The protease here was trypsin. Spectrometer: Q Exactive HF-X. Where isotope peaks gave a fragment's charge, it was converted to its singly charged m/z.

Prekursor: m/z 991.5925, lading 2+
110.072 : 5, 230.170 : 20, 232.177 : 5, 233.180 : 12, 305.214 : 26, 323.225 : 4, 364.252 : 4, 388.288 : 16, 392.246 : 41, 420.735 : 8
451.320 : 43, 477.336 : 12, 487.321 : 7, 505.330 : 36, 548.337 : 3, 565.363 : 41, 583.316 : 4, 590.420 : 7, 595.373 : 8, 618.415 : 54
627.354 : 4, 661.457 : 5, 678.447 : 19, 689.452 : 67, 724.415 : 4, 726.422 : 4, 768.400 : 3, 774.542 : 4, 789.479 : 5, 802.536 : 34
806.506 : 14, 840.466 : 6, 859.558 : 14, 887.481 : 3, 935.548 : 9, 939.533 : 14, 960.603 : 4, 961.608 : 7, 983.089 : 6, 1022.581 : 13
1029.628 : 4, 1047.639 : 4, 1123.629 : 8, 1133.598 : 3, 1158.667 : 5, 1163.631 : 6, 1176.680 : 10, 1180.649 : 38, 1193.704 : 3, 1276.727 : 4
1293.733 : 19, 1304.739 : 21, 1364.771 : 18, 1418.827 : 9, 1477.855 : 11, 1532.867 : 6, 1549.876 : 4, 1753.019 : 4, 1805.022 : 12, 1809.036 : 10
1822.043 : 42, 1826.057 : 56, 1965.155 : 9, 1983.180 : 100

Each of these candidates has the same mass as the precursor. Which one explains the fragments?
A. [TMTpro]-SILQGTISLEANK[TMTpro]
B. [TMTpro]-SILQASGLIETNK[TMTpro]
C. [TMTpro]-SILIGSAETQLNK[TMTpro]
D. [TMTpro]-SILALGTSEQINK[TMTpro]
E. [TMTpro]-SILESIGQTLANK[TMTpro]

[TMTpro]-SILALGTSEQINK[TMTpro], labeled D.

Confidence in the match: 0.99
Peak assignments: intact tag = 305.214 | a1+ = 364.252 | b1+ = 392.246 | y1+ = 451.320 | a2+ = 477.336 | b2-H2O+ = 487.321 | b2+ = 505.330 | y2-NH3+ = 548.337 | y2+ = 565.363 | a3+ = 590.420 | b3+ = 618.415 | a4+ = 661.457 | y3+ = 678.447 | b4+ = 689.452 | a5+ = 774.542 | y4-NH3+ = 789.479 | b5+ = 802.536 | y4+ = 806.506 | b6+ = 859.558 | y5+ = 935.548 | b7+ = 960.603 | y6+ = 1022.581 | b8-H2O+ = 1029.628 | b8+ = 1047.639 | y7+ = 1123.629 | b9-H2O+ = 1158.667 | y8-NH3+ = 1163.631 | b9+ = 1176.680 | y8+ = 1180.649 | y9+ = 1293.733 | b10+ = 1304.739 | y10+ = 1364.771 | y11+ = 1477.855